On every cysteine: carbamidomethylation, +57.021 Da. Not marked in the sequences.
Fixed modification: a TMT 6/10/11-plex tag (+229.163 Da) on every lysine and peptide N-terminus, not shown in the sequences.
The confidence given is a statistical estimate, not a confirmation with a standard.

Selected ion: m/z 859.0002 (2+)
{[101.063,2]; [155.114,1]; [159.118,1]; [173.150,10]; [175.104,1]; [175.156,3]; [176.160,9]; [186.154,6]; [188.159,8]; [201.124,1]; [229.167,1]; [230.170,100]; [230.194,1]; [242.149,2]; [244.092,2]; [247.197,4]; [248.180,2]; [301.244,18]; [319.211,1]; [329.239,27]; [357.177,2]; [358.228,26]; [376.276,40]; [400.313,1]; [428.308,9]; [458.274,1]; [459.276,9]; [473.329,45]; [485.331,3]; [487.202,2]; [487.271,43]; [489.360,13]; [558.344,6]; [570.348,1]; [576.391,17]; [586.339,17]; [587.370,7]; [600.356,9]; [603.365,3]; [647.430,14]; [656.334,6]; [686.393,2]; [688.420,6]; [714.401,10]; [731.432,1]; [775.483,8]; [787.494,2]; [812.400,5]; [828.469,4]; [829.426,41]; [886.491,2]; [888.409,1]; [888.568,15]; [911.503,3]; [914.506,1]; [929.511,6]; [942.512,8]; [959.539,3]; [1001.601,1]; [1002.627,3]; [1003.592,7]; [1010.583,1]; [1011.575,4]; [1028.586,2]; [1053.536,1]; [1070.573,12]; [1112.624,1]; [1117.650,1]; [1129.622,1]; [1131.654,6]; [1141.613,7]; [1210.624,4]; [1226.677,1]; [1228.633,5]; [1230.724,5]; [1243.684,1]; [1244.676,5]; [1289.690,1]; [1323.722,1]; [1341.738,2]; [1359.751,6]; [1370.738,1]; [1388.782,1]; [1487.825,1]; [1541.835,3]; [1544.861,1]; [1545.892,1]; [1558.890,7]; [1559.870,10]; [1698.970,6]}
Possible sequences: {"QEVQDLQASLK": 0.99}
Formula: C69[13C]8H131N17[15N]2O24; Calculated mass: 1715.9823 Da; Bonds covered: 10 of 10; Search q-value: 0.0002; Taxon: Homo sapiens; Neutral mass: 1715.986 Da; Order not shown by the fragments: none
Ions assigned:
mz,ion
376.276,y1
489.360,y2
576.391,y3
647.430,y4
775.483,y5
888.568,y6
1003.592,y7
1131.654,y8
1230.724,y9
1359.751,y10
358.228,b1
487.271,b2
586.339,b3
714.401,b4
829.426,b5
942.512,b6
1070.573,b7
1141.613,b8
1228.633,b9
1341.738,b10
812.400,b5-NH3
1053.536,b7-NH3
1210.624,b9-H2O
1323.722,b10-H2O
459.276,a2
558.344,a3
201.124,internal-SL
242.149,internal-LQ
244.092,internal-QD
357.177,internal-EVQ
230.170,tag ion

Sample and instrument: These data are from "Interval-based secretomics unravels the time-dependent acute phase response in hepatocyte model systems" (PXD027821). Sample from Homo sapiens. Sample conditions: material: secretome (cell culture supernatant). The protease here was trypsin. For these measurements the instrument was Q Exactive.